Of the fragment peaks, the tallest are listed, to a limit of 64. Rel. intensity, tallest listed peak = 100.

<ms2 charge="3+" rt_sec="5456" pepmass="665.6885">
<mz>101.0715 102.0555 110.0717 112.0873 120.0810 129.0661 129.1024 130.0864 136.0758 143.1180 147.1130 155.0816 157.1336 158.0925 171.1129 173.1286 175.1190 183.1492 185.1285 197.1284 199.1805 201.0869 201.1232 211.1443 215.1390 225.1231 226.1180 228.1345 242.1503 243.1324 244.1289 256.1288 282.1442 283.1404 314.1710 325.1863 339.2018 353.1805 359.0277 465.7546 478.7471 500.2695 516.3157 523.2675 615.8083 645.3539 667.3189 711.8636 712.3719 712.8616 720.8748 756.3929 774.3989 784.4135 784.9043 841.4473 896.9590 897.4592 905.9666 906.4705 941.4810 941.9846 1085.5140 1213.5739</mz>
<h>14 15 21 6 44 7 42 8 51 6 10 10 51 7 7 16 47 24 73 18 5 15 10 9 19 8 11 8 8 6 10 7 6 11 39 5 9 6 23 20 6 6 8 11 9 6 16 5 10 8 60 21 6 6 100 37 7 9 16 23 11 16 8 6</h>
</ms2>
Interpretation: LAEIGAPIQGN(deam)REELVER
Assignment confidence: 98%
Also possible: none
Modifications: deamidation on N11
Theoretical neutral mass: 1994.0433 Da
Explained intensity: 68%
Cleavages seen: 13 of 17
Protein match: Splicing factor 3B subunit 2 (SF3B2, Q13435)
Location: 36-53
Observed mass: 1994.044 Da
Identified fragments:
101.07  Q immonium
102.06  E immonium
112.09  R-NH3 immonium
129.07  int GA
143.12  int IG-CO
157.13  a(2)
158.09  y(1)-NH3
171.11  int IG
175.12  y(1)
183.15  int PI-CO
185.13  b(2)
201.09  int AE
211.14  int PI
215.14  int EI-CO
225.12  int EI-H2O
226.12  int GAP
242.15  int IQ
243.13  int EI
314.17  b(3)
339.20  int PIQ
465.75  y(7) 2+
516.32  y(4)
523.27  y(8) 2+
615.81  y(10) 2+
645.35  y(5)
711.86  y(12)-H2O 2+
720.87  y(12) 2+
756.39  y(13) 2+
774.40  y(6)
784.90  y(14) 2+
841.45  y(15) 2+
896.96  y(16)-H2O 2+
897.46  y(16)-NH3 2+
905.97  y(16) 2+
906.47  y(16) 2+ 13C
941.48  y(17) 2+
941.98  y(17) 2+ 13C
1085.51  y(9)-NH3
1213.57  y(10)-NH3

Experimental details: The sample is from Homo sapiens. Enzyme used for proteolysis: trypsin. Spectra were acquired by HCD fragmentation.